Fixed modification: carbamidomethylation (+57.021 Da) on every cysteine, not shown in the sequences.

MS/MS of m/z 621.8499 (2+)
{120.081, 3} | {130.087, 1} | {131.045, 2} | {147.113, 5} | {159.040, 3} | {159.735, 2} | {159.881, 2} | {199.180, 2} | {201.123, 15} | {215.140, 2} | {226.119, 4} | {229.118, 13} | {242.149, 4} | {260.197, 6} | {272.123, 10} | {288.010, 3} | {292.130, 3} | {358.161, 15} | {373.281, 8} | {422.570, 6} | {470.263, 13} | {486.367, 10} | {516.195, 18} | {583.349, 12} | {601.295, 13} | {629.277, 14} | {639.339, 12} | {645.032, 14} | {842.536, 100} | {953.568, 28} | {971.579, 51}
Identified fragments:
- y1+ +K, 147.113
- y2+ +I, 260.197
- y3+ +L, 373.281
- y4+ +I, 486.367
- y7+ +DLQ, 842.536
- y8+ +E, 971.579
- b1+ +(+43.01)-D, 159.040
- b2+ +L, 272.123
- b4+ +ED, 516.195
- b5+ +L, 629.277
- y1-NH3+, 130.087
- y8-H2O+, 953.568
- a1+, 131.045
- internal-DL-CO, 201.123
- internal-DL, 229.118
- internal-LQ, 242.149
- internal-LED, 358.161
- internal-DLQI, 470.263
Peptide: (+43.01)-DLEDLQILIK
Match probability: 0.90
Mods: carbamylation on the N-terminus | Molecular formula: C55H95N13O19 | Precursor mass error: -1.2 ppm | Matched intensity: 80% | Cleavages seen: 9 of 9 | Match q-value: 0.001 | Source protein: Aconitate hydratase, mitochondrial (ACO2, Q99798) | Taxon: Homo sapiens | Measured neutral mass: 1241.685 Da | Order not fixed by the main ion series: none

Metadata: Source organism: Homo sapiens. Decellularized tissue sections; ECM enriched, solubilized in 8 M urea, reduced, alkylated, Lys-C and trypsin digested; label-free nanoUPLC-MS/MS (Orbitrap), Mascot search. Recorded for this sample: clinical group: ovarian cancer metastasis; extract: ECM enrichment, urea solubilization, trypsin digest. The digesting enzyme was trypsin. Instrument: Q Exactive.